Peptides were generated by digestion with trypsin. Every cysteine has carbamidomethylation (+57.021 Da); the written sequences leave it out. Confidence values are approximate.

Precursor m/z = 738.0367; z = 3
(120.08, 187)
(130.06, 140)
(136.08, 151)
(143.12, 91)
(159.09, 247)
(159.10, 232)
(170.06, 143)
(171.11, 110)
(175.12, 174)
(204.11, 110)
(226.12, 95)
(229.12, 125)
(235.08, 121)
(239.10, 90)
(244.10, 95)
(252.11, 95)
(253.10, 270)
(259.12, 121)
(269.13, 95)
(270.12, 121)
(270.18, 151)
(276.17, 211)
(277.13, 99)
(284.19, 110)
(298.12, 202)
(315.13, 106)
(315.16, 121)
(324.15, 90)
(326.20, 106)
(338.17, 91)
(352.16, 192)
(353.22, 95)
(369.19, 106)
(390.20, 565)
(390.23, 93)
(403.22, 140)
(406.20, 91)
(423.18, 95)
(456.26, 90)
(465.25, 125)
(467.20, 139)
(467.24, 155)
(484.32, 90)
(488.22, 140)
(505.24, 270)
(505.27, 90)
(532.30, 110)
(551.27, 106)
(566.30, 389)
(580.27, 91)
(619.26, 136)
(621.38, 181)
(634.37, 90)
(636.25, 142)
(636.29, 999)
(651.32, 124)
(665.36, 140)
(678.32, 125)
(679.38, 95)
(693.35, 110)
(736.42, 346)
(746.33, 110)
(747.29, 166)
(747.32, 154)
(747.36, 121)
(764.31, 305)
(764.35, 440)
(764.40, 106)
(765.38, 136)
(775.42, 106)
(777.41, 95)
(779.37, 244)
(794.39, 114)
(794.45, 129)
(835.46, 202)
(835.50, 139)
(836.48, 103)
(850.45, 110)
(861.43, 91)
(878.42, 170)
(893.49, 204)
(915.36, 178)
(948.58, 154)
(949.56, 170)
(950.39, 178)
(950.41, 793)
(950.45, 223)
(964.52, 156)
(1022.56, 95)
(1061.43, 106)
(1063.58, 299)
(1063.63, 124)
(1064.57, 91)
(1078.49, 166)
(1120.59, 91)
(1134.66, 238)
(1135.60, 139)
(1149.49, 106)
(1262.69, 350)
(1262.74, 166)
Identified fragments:
m/z 175.12: y1 +R
m/z 276.17: y2 +T
m/z 390.20: y3 +N
m/z 505.24: y4 +D
m/z 636.29: y5 +M
m/z 764.35: y6 +Q
m/z 950.41: y7 +W
m/z 1078.49: y8 +Q
m/z 171.11: b2 +GL
m/z 270.18: b3 +V
m/z 484.32: b5 +TL
m/z 621.38: b6 +H
m/z 835.46: b8 +DV
m/z 1063.58: b10 +LD
m/z 532.30: b10^2
m/z 1262.69: b12 +AQ
m/z 488.22: y4-17
m/z 619.26: y5-17
m/z 746.33: y6-18
m/z 747.32: y6-17
m/z 467.20: y7-17^2
m/z 1061.43: y8-17
m/z 353.22: b4-18
m/z 143.12: a2
m/z 315.13: int(DAQ)
Leading candidate: GLVTLHDVLDAQWQMDNTR [0.99]
Elemental formula: C95H150N28O31S; Monoisotopic mass: 2211.0743 Da; Mass error: +6.3 ppm; Bonds covered: 14 of 18; Neutral mass: 2211.088 Da